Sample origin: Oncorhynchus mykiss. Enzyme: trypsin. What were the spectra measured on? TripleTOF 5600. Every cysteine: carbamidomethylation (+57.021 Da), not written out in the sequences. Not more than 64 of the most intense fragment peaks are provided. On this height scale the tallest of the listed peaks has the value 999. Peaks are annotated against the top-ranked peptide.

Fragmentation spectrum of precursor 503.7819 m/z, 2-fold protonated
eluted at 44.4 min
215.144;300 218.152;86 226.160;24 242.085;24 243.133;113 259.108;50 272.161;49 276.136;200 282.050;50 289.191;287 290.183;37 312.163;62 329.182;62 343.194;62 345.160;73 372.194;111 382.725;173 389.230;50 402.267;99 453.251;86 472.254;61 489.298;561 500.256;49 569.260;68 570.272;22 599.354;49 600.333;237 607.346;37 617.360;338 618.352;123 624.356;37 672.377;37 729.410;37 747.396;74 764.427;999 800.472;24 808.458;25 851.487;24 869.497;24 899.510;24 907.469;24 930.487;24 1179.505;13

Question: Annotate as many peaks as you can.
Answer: [(218.15, "y_2 +AK"), (289.19, "y_3 +A"), (402.27, "y_4 +I"), (489.30, "y_5 +S"), (617.36, "y_6 +Q"), (764.43, "y_7 +F"), (382.73, "y_7²⁺"), (243.13, "b_2 +EI"), (272.16, "y_3-NH3"), (599.35, "y_6-H2O"), (600.33, "y_6-NH3"), (747.40, "y_7-NH3"), (372.19, "b_3-H2O"), (500.26, "b_4-H2O"), (329.18, "int(QSI)"), (343.19, "int(SIAA)")]

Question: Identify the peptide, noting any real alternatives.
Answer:
1. EIFQSIAAK (prob. 0.99)